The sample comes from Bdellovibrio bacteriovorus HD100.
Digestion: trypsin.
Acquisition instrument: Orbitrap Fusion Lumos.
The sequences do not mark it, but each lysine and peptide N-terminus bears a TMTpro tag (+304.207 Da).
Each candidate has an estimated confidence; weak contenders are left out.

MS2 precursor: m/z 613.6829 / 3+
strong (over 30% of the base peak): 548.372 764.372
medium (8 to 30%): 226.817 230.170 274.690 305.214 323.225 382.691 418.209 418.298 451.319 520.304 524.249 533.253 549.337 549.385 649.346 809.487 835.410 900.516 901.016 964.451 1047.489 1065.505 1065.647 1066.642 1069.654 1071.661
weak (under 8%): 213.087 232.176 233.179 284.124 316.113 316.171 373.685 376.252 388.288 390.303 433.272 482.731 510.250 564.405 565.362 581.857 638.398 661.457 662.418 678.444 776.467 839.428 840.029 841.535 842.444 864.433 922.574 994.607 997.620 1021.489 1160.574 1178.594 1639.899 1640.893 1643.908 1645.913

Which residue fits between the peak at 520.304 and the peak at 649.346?
The two peaks differ by 129.042; this matches glutamate (E), residue mass 129.043.

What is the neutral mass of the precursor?
1838.027 Da, calculated as (m/z − 1.00728) × 3.

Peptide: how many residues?
Length: 12 residues.

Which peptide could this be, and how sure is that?
#1 AGSEDAETLLPK - confident

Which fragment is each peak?
451.319 -> y1, 548.372 -> y2, 274.690 -> y2 2+, 661.457 -> y3, 376.252 -> b1, 433.272 -> b2, 520.304 -> b3, 649.346 -> b4, 764.372 -> b5, 835.410 -> b6, 964.451 -> b7, 1065.505 -> b8, 1178.594 -> b9, 1047.489 -> b8-H2O, 1160.574 -> b9-H2O, 316.113 -> internal-EDA, 305.214 -> intact tag